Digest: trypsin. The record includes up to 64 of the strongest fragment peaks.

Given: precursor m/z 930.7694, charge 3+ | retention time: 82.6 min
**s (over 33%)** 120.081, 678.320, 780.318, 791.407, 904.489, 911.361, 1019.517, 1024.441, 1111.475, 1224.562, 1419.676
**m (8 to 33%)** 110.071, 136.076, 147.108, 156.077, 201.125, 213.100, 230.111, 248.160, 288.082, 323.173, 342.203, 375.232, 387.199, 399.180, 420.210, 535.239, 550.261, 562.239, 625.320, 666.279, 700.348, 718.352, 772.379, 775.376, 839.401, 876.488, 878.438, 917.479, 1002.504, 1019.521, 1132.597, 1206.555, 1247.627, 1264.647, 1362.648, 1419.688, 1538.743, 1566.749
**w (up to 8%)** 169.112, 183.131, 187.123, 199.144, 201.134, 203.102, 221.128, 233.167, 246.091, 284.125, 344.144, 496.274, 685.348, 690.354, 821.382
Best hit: RTEYQLLDIDDGFLSLMNMDGDTK (almost certain, 99%)
Elemental formula: C119H188N30O43S2 | Bond coverage: 19 of 23 | Precursor neutral mass: 2789.286 Da | Residues the ladder does not order: R1-E3, G21-D22, T23-K24
Fragment matches: 248.160: y2, 420.210: y4, 535.239: y5, 666.279: y6, 780.318: y7, 911.361: y8, 1024.441: y9, 1111.475: y10, 1224.562: y11, 387.199: b3, 550.261: b4, 678.320: b5, 791.407: b6, 904.489: b7, 1019.517: b8, 1132.597: b9, 1247.627: b10, 1362.648: b11, 1419.676: b12, 1566.749: b13, 1206.555: y11-H2O, 1002.504: b8-NH3, 876.488: a7, 1538.743: a13, 201.125: LS internal, 246.091: MN internal, 288.082: DDG internal, 342.203: LLD internal, 344.144: DID internal, 120.081: immonium F, 136.076: immonium Y